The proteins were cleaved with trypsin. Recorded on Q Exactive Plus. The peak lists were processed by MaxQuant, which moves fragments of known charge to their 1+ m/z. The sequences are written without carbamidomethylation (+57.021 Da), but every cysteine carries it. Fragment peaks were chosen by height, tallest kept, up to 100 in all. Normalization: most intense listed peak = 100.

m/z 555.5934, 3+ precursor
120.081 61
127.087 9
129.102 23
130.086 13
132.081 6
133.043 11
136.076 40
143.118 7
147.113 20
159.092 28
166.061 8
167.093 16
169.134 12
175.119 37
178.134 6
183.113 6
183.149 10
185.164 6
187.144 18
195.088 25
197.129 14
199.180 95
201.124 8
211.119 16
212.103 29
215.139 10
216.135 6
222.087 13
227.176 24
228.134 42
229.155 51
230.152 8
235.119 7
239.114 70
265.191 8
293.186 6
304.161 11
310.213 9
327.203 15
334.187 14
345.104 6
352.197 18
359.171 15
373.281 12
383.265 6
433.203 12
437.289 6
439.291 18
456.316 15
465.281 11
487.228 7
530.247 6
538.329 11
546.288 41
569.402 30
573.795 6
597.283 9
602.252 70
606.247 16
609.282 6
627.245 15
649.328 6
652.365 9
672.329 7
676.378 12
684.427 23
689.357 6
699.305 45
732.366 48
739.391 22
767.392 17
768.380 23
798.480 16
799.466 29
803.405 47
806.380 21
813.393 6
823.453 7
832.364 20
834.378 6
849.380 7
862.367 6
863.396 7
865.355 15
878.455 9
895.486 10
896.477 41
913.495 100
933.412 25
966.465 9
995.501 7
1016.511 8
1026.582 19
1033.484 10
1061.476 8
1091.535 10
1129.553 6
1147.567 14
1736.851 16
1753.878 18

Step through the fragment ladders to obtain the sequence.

Precursor at m/z 555.5934 and 3+, hence neutral mass 1663.758 Da.

We read the y series from the C-terminus, starting from water plus a proton (19.018):
y1 175.119: +156.101 = R
y2 304.161: +129.042 = E
y3 433.203: +129.042 = E
y4 546.288: +113.085 = L/I
y5 732.366: +186.078 = W
y6 803.405: +71.039 = A
y7 966.465: +163.060 = Y
From the final y ion to the whole peptide (MH+): 698.30 = an unassigned stretch

b ladder (N-terminus first), start = proton (1.007):
b? 487.228: +486.221 = an unassigned stretch
b? 602.252: +115.024 = D
b? 699.305: +97.053 = P
b? 862.367: +163.062 = Y
b? 933.412: +71.045 = A

Combined: {486.221}DPYAWLEER. These steps give only the mass of each gap. I and L are not distinguished.

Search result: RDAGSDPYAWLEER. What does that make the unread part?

RDAGS accounts for the 486.221 gap (calc. 486.219).
Its calculated mass is 1663.759 Da, and the precursor gives 1663.758.

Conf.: 99%
Explained peaks:
| m/z | ion |
|---|---|
| 136.076 | imm Y |
| 159.092 | imm W |
| 175.119 | y1 |
| 304.161 | y2 |
| 433.203 | y3 |
| 487.228 | b5 |
| 546.288 | y4 |
| 602.252 | b6 |
| 699.305 | b7 |
| 732.366 | y5 |
| 803.405 | y6 |
| 834.378 | a8 |
| 862.367 | b8 |
| 933.412 | b9 |
| 966.465 | y7 |